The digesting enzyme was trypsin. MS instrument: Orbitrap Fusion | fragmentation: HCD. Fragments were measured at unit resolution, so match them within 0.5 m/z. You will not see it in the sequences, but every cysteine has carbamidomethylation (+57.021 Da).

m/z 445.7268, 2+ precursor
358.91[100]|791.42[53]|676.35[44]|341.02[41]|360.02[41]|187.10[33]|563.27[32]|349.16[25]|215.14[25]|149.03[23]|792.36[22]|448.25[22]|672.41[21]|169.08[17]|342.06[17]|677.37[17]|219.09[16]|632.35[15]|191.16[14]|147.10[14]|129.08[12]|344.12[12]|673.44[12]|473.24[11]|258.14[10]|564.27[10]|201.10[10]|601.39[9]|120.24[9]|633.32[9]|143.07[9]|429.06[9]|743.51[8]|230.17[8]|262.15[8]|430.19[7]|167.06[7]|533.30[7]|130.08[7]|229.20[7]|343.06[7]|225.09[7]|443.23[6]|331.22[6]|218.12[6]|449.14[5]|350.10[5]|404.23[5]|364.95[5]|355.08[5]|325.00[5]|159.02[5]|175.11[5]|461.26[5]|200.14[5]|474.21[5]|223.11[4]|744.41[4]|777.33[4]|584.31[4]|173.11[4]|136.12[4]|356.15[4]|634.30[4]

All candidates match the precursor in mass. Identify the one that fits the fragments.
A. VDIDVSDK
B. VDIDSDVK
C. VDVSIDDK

Result: A, VDIDVSDK.

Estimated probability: 99%
Marked peaks: 129.08: y_1-H2O; 147.10: y_1; 187.10: a_2; 215.14: b_2; 262.15: y_2; 331.22: y_3-H2O; 349.16: y_3; 350.10: y_3 M+1; 443.23: b_4; 448.25: y_4; 449.14: y_4 M+1; 563.27: y_5; 564.27: y_5 M+1; 676.35: y_6; 677.37: y_6 M+1; 791.42: y_7; 792.36: y_7 M+1